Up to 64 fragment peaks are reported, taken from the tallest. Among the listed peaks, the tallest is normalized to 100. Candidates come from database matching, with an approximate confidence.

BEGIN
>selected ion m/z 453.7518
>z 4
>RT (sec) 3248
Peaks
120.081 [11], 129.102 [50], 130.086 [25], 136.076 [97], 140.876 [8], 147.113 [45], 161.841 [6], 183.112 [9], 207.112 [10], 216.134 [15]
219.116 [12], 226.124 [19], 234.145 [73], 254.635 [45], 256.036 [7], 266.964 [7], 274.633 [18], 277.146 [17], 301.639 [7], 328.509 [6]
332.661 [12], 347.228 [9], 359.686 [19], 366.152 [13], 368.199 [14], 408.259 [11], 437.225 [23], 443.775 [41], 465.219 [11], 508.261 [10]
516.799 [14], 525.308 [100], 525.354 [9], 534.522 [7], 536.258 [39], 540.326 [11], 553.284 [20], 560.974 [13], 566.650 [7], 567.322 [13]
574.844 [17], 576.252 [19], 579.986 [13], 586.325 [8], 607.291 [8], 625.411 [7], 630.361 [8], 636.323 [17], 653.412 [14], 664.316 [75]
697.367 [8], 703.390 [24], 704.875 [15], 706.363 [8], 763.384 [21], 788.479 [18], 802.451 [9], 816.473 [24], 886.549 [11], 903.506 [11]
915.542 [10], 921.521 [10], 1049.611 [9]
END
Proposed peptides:
* (cam)-GGGHVAQVYAIRQAISK, probability 0.50
* GGGH(cam)VAQVYAIRQAISK, probability 0.20
The fragments leave the site open.
Neutral mass: 1810.978 Da
Annotated peaks (top candidate):
y1 +K	147.113
y2 +S	234.145
y3 +I	347.228
y7 2+	408.259
y8 +A	886.549
y8 2+	443.775
y9 +Y	1049.611
y9 2+	525.308
y10 2+ +V	574.844
y16 3+	566.650
b4	366.152
b5 +V	465.219
b6 +A	536.258
b7 +Q	664.316
b7 2+	332.661
b8 +V	763.384
y1-H2O	129.102
y1-NH3	130.086
y2-H2O	216.134
y9-NH3 2+	516.799
y11-NH3 2+	630.361
a5	437.225
a6	508.261
a7	636.323
Y immonium	136.076

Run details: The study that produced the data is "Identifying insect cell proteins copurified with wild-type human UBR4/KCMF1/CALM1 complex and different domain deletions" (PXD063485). The sample analysed here came from Trichoplusia ni. Cleavage enzyme: trypsin. Tandem mass spectra were obtained on Orbitrap Exploris 480 by means of HCD fragmentation.